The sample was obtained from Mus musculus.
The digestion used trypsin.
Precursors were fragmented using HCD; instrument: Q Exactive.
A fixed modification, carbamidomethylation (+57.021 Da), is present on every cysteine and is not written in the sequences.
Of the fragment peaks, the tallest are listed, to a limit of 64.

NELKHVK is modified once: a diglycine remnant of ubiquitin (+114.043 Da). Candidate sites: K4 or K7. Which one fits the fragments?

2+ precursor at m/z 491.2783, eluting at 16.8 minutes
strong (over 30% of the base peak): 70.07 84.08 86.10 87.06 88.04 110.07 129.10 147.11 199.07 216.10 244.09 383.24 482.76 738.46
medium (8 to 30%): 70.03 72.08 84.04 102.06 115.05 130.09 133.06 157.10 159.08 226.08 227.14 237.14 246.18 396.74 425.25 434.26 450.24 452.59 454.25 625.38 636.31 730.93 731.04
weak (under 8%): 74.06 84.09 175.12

Localization to K4 is in line with y1 at 147.11, y2 at 246.18 and y3 at 383.24; localization to K7 is not. It sits on K4: NELK(gg)HVK.

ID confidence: near certain
Peak identities:
- 72.08: immonium V
- 84.04: immonium E-H2O
- 84.08: immonium K-NH3
- 86.10: immonium L/I
- 87.06: a1
- 102.06: immonium E
- 110.07: immonium H
- 129.10: y1-H2O
- 130.09: y1-NH3
- 147.11: y1
- 216.10: a2
- 226.08: b2-H2O
- 237.14: internal HV
- 244.09: b2
- 246.18: y2
- 383.24: y3
- 425.25: y6-H2O 2+
- 434.26: y6 2+
- 482.76: precursor-NH3 2+
- 625.38: y4
- 738.46: y5